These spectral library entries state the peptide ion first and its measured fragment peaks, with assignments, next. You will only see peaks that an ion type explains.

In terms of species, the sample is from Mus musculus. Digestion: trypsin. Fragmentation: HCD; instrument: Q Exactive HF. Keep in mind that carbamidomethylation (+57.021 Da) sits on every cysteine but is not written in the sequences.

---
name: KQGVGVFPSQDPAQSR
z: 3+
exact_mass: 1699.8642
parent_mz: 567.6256
mz_array: [120.0805, 129.1018, 141.1017, 157.0964, 158.0919, 167.0804, 169.0967, 175.1183, 185.0912, 216.0965, 240.1330, 244.0919, 245.1258, 257.1597, 262.1501, 279.6516, 285.1546, 295.1381, 297.1557, 313.1487, 313.1858, 331.1214, 373.1795, 390.2076, 396.2227, 413.2503, 428.1770, 461.2455, 470.2690, 493.2352, 541.2686, 541.3419, 552.3118, 558.2968, 569.3372, 673.3227, 688.4120, 698.3889, 716.4055, 784.3536, 801.3784, 888.4149, 967.4506, 985.4699]
intensity_array: [0.50, 0.23, 0.04, 0.11, 0.05, 0.02, 0.03, 0.12, 0.10, 0.04, 0.06, 0.03, 0.04, 0.04, 0.05, 0.10, 0.04, 0.06, 0.06, 0.04, 0.04, 0.02, 0.02, 0.06, 0.04, 0.04, 0.11, 0.10, 0.05, 0.08, 0.06, 0.04, 0.02, 1.00, 0.20, 0.14, 0.04, 0.04, 0.22, 0.04, 0.08, 0.16, 0.03, 0.11]
annotation: ["b2-H2O^2+", "internal-GV-CO", "internal-PA-CO", "internal-GV", "y1-NH3", "internal-PS-H2O", "internal-PA", "y1", "internal-PS", "internal-SQ", "b2-NH3", "internal-QD", "y2-NH3", "b2", "y2", "y5^2+", "internal-QGV", "internal-PSQ-H2O", "b3-NH3", "internal-PSQ", "internal-GVGV", "internal-SQD", "y3-NH3", "y3", "b4-NH3", "b4", "internal-PSQD", "y4", "b5", "y9^2+", "y5-NH3", "a6", "b6-NH3", "y5", "b6", "y6", "a7", "b7-H2O", "b7", "y7-NH3", "y7", "y8", "y9-H2O", "y9"]
Confidence: 99%

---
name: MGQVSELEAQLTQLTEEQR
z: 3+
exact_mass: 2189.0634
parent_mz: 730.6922
mz_array: [158.0915, 175.1185, 186.0872, 197.1280, 200.1028, 200.1374, 214.1546, 215.1385, 217.0814, 225.1227, 228.1344, 230.1130, 242.1484, 243.1333, 285.1554, 286.1501, 303.1766, 311.1341, 314.1701, 317.1269, 325.1868, 329.1452, 330.1654, 343.1968, 388.2010, 416.1935, 432.2197, 443.2260, 459.2080, 561.2618, 614.2562, 632.2683, 644.2956, 662.3081, 745.3555, 757.3858, 775.3925, 874.3975, 885.4388, 886.4305, 903.4501, 945.4363, 986.4907, 1004.4983, 1073.4922, 1099.5741, 1100.5591, 1117.5836, 1316.6747]
intensity_array: [0.06, 0.24, 0.12, 0.13, 0.26, 0.10, 0.09, 0.16, 0.14, 0.06, 0.11, 0.22, 0.07, 0.18, 0.06, 0.09, 0.39, 0.09, 0.07, 0.73, 0.12, 0.09, 0.10, 0.08, 0.12, 0.21, 0.27, 0.10, 0.09, 0.34, 0.06, 0.13, 0.06, 1.00, 0.13, 0.09, 0.80, 0.23, 0.10, 0.19, 0.54, 0.14, 0.07, 0.75, 0.16, 0.07, 0.06, 0.29, 0.06]
annotation: ["y1-NH3", "y1", "internal-GQ", "internal-LT-H2O", "internal-AQ", "internal-QV-CO", "internal-QL-CO", "internal-LT", "internal-SE", "internal-EL-H2O", "internal-QV", "internal-TQ", "internal-QL", "internal-EL", "internal-GQV", "y2-NH3", "y2", "internal-EAQ-H2O", "internal-LEA", "b3", "internal-QLT-H2O", "internal-EAQ", "internal-SEL", "internal-QLT", "y6^2+", "b4", "y3", "y7-H2O^2+", "internal-SELE", "y4", "b6-H2O", "b6", "y5-H2O", "y5", "b7", "y6-H2O", "y6", "b8", "y7-H2O", "y7-NH3", "y7", "b9", "y8-H2O", "y8", "b10", "y9-H2O", "y9-NH3", "y9", "y11"]
Confidence: 99%

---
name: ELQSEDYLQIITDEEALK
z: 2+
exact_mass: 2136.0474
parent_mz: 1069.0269
mz_array: [129.1018, 130.0859, 136.0749, 147.1125, 198.0866, 199.0705, 215.1387, 216.0974, 217.0807, 225.1225, 242.1491, 243.1331, 260.1951, 331.2324, 332.1084, 353.1812, 371.1928, 440.2115, 460.1638, 460.2756, 569.2555, 589.3172, 684.2771, 704.3437, 805.3903, 847.3490, 865.3572, 918.4753, 960.4201, 978.4385, 1031.5555, 1142.5906, 1159.6191, 1272.7004, 1435.7681, 1550.7928, 1679.8489, 1766.8726]
intensity_array: [0.15, 0.12, 0.17, 0.22, 0.18, 0.17, 0.48, 0.17, 0.17, 0.37, 0.32, 0.19, 0.14, 0.27, 0.15, 0.60, 0.21, 0.19, 0.17, 0.21, 0.12, 0.32, 0.22, 0.20, 0.83, 0.15, 0.12, 1.00, 0.07, 0.14, 0.65, 0.27, 0.55, 0.52, 0.27, 0.35, 0.10, 0.31]
annotation: ["y1-H2O", "y1-NH3", "immonium Y", "y1", "internal-QS-H2O", "internal-SE-H2O", "a2", "internal-QS", "internal-SE", "b2-H2O", "internal-LQ", "b2", "y2", "y3", "internal-SED", "b3-H2O", "b3", "b4-H2O", "internal-QSED", "y4", "b5-H2O", "y5", "b6-H2O", "y6", "y7", "b7-H2O", "b7", "y8", "b8-H2O", "b8", "y9", "y10-NH3", "y10", "y11", "y12", "y13", "y14", "y15"]
Confidence: 99%